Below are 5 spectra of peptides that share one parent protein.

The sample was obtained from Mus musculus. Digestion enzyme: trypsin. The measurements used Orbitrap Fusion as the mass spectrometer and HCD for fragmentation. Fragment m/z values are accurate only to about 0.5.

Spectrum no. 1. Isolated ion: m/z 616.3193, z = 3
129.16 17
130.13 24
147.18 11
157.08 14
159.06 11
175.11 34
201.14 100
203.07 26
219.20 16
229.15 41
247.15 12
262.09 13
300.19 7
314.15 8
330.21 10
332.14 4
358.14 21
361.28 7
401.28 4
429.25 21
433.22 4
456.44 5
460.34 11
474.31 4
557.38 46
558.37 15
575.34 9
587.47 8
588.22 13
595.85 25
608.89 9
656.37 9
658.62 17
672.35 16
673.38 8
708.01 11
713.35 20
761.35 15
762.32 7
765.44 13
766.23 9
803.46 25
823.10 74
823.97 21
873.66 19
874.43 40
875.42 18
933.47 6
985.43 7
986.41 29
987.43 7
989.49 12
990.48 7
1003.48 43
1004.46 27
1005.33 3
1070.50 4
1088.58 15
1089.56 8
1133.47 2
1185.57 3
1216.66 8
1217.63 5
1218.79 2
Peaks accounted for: 129.16 y1-H2O, 130.13 y1-NH3, 147.18 y1, 159.06 Imm-W, 175.11 a2, 203.07 b2, 262.09 y2, 300.19 b3-H2O, 361.28 y3, 433.22 b4, 460.34 y4, 575.34 y5, 608.89 y10++, 658.62 y11++, 708.01 y12++, 761.35 y6, 762.32 y6 M+1, 765.44 y13++, 823.10 y14++, 873.66 y15++, 989.49 y8, 990.48 y8 M+1, 1070.50 y9-H2O, 1088.58 y9, 1089.56 y9 M+1, 1216.66 y10, 1217.63 y10 M+1
Proposed sequence: TTDDVVKVEVWDVVDK
Confidence: 0.99

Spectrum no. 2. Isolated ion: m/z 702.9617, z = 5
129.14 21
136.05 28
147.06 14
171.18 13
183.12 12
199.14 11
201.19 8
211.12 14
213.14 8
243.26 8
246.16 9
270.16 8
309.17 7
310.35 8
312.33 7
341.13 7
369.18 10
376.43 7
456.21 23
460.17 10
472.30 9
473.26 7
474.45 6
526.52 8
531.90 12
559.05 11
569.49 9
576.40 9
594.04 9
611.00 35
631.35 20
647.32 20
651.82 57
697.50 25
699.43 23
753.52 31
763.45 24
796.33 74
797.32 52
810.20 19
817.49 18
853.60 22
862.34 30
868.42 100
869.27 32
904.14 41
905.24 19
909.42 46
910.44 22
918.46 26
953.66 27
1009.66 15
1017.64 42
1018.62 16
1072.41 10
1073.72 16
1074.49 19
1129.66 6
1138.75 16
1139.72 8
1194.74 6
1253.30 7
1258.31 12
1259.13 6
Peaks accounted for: 129.14 y1-H2O, 136.05 Imm-Y, 147.06 y1, 246.16 y2, 460.17 y4, 569.49 y14+++, 699.43 parent-H2O^5, 753.52 y12++, 796.33 b6, 810.20 y13++, 853.60 y14++, 868.42 y22+++, 904.14 y15++, 909.42 b7, 910.44 b7 M+1, 953.66 y16++, 1017.64 y17++, 1072.41 b18++, 1074.49 y18++, 1129.66 y19-H2O++, 1138.75 y19++, 1253.30 y21++
Proposed sequence: KFVEEYIPTQEIQVTSIHWNYKTTDDVVK
Confidence: 0.99

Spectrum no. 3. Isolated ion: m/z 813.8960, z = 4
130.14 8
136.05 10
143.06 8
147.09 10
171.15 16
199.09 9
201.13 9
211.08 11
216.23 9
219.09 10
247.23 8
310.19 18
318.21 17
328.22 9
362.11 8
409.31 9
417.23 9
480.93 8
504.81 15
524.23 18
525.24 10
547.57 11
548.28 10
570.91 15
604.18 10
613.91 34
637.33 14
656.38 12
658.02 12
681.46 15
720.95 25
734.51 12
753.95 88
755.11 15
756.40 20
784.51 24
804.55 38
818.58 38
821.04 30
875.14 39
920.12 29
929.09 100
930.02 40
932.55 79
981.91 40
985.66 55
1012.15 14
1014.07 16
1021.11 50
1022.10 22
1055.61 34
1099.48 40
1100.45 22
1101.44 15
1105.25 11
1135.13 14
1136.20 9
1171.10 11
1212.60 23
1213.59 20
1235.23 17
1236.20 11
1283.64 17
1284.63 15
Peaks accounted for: 130.14 y1-NH3, 136.05 Imm-Y, 147.09 y1, 310.19 y2, 409.31 y3, 504.81 b14+++, 524.23 y4, 637.33 y5, 656.38 b12++, 720.95 b13++, 756.40 b14++, 784.51 y6, 821.04 b15++, 920.12 b17-H2O++, 929.09 b17++, 981.91 b27+++, 985.66 b18++, 1012.15 b19-H2O++, 1014.07 y27+++, 1021.11 b19++, 1099.48 y9, 1100.45 y9 M+1, 1135.13 b21++, 1212.60 y10, 1213.59 y10 M+1, 1235.23 b23++, 1283.64 y11, 1284.63 y11 M+1
Proposed sequence: RGDGLKTENDPQEAESELALDAEFLDVYK
Confidence: 0.99

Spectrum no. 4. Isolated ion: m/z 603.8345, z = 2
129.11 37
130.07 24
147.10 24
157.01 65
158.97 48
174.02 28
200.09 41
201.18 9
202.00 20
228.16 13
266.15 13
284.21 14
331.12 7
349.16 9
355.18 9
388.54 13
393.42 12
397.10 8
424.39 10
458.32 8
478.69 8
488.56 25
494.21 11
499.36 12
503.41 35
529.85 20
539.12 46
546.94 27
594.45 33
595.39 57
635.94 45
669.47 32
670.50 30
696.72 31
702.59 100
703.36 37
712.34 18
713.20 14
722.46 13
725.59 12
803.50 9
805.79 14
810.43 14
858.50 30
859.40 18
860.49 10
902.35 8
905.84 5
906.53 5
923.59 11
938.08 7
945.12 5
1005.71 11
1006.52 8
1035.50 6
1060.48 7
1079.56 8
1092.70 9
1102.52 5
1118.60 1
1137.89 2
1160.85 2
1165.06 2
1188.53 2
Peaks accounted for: 129.11 y1-H2O, 147.10 y1, 174.02 a2, 202.00 b2, 266.15 y2-H2O, 284.21 y2, 331.12 b3-H2O, 349.16 b3, 397.10 y3, 503.41 y8++, 546.94 y9++, 594.45 parent-H2O++, 810.43 b7, 858.50 y7, 859.40 y7 M+1, 906.53 b8-NH3, 923.59 b8, 1005.71 y8, 1006.52 y8 M+1, 1060.48 b9, 1092.70 y9
Proposed sequence: NSFGLKYLHK
Confidence: 0.99

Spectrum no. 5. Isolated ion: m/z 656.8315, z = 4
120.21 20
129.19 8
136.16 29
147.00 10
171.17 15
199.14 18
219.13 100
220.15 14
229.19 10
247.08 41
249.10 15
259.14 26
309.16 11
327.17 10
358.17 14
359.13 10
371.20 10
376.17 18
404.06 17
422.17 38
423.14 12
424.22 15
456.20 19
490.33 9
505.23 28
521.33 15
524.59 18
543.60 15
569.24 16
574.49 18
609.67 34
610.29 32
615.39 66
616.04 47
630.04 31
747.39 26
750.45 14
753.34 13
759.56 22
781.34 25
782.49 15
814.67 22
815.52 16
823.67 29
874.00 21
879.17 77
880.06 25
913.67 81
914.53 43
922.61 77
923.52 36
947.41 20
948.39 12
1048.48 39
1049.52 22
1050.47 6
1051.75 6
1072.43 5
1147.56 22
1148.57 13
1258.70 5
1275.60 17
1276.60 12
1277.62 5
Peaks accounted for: 129.19 y1-H2O, 136.16 Imm-Y, 147.00 y1, 219.13 a2, 229.19 b2-H2O, 247.08 b2, 358.17 b3-H2O, 376.17 b3, 424.22 y3, 490.33 b8++, 505.23 b4, 574.49 y9++, 610.29 y4, 615.39 y15+++, 747.39 y5, 750.45 y12-H2O++ or y18+++, 753.34 a6, 759.56 y12++, 781.34 b6, 782.49 b6 M+1, 823.67 y13++, 874.00 y14++ or b15-H2O++, 922.61 y15++, 947.41 y7, 948.39 y7 M+1, 1048.48 y8, 1049.52 y8 M+1, 1051.75 y17-H2O++, 1147.56 y9, 1148.57 y9 M+1, 1258.70 y10-NH3, 1275.60 y10, 1276.60 y10 M+1
Proposed sequence: FVEEYIPTQEIQVTSIHWNYK
Confidence: 0.99

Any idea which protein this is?
Rab-like protein 6 (Rabl6, Q5U3K5).

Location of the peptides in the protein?
KFVEEYIPTQEIQVTSIHWNYKTTDDVVK (67-95), FVEEYIPTQEIQVTSIHWNYK (68-88), TTDDVVKVEVWDVVDK (89-104), RGDGLKTENDPQEAESELALDAEFLDVYK (110-138), NSFGLKYLHK (216-225).

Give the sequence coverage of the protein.
77 of the 725 residues, or 11%.